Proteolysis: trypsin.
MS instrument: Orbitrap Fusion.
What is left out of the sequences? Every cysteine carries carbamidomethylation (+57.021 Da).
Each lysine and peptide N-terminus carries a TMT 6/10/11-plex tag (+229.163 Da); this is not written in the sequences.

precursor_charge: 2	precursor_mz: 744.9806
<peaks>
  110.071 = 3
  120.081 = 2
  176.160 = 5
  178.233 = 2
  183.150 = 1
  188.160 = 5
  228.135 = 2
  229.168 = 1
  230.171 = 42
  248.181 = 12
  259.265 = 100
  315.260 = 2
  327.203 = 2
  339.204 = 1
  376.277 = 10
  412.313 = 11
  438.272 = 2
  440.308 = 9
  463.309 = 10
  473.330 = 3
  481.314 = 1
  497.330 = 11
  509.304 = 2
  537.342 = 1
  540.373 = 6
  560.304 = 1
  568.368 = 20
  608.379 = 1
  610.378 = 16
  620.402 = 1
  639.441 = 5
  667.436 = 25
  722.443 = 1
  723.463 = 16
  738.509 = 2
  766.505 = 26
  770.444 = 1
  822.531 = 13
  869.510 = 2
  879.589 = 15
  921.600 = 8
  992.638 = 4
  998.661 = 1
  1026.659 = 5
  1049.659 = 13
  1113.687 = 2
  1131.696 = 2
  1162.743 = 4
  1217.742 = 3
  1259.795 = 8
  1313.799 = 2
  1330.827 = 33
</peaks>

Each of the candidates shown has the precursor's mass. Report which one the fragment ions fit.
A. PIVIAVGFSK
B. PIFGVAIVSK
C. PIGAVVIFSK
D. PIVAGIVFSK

C: PIGAVVIFSK. Ion matches (b and y): 9 for A, 7 for B, 17 for C and 11 for D.

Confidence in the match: 99%
Ions assigned: 120.08 -> immonium F; 228.14 -> internal GAV; 230.17 -> cleaved tag; 327.20 -> internal GAVV; 376.28 -> y1; 412.31 -> a2; 440.31 -> b2; 463.31 -> y2; 497.33 -> b3; 540.37 -> a4; 568.37 -> b4; 610.38 -> y3; 639.44 -> a5; 667.44 -> b5; 723.46 -> y4; 738.51 -> a6; 766.51 -> b6; 822.53 -> y5; 879.59 -> b7; 921.60 -> y6; 992.64 -> y7; 998.66 -> a8; 1026.66 -> b8; 1049.66 -> y8; 1113.69 -> b9; 1162.74 -> y9